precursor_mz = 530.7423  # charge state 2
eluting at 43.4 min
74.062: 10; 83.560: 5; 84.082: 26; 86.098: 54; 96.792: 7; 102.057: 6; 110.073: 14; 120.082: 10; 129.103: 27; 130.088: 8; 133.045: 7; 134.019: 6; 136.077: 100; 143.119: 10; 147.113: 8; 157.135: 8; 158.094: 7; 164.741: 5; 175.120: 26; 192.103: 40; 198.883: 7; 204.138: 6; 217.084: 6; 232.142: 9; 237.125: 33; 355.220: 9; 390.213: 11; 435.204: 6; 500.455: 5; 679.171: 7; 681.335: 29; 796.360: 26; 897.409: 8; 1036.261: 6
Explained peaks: y1 (175.120), y3 (390.213), y6 (681.335), y7 (796.360), y8 (897.409), y1-NH3 (158.094), a2 (237.125), int. TD (217.084), imm T (74.062), imm F (120.082), imm Y (136.077)
Ranked matches:
1) YTDGSFTNR (confident, 99%)
Precursor mass error: +7.5 ppm
Matched intensity: 48%
Bond coverage: 5 of 8
Protein: Ceruloplasmin (Cp, Q61147)
Position in protein: 427-435
Measured neutral mass: 1059.470 Da
Order taken from the database: G4-F6, T7-N8

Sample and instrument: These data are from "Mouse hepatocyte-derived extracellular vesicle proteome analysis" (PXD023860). The sample derives from Mus musculus. Sample details: strain: AML12; material: extracellular vesicles from hepatocyte conditioned medium; genotype: wild type; medium: serum-free medium; time: 48 h conditioning; extract: ultracentrifugation EV pellet. The sample was digested using trypsin. The data come from Q Exactive.